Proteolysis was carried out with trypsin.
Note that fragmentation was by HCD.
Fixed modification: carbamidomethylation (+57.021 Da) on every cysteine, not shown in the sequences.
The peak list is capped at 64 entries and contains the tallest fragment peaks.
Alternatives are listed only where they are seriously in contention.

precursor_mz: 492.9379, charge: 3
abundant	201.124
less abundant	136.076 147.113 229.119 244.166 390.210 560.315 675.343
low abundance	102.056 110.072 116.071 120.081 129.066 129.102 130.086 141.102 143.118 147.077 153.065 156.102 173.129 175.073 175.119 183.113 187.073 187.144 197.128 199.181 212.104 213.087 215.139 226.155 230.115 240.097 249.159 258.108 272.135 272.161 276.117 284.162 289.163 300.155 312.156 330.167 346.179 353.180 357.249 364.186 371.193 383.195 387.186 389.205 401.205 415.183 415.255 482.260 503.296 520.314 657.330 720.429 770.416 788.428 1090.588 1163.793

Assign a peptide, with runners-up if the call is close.
DIADITQSIYIPK - 0.99

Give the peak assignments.
147.113 → y1
244.166 → y2
357.249 → y3
520.314 → y4
720.429 → y6
229.119 → b2
300.155 → b3
415.183 → b4
129.102 → y1-H2O
130.086 → y1-NH3
226.155 → y2-H2O
201.124 → a2
272.161 → a3
387.186 → a4
187.073 → int AD
187.144 → int IT-CO
197.128 → int IT-H2O
212.104 → int TQ-H2O
215.139 → int IT
230.115 → int TQ
312.156 → int DIT-H2O
330.167 → int DIT
346.179 → int SIY-H2O
364.186 → int SIY
401.205 → int ADIT
136.076 → Imm-Y

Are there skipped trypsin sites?
No missed sites.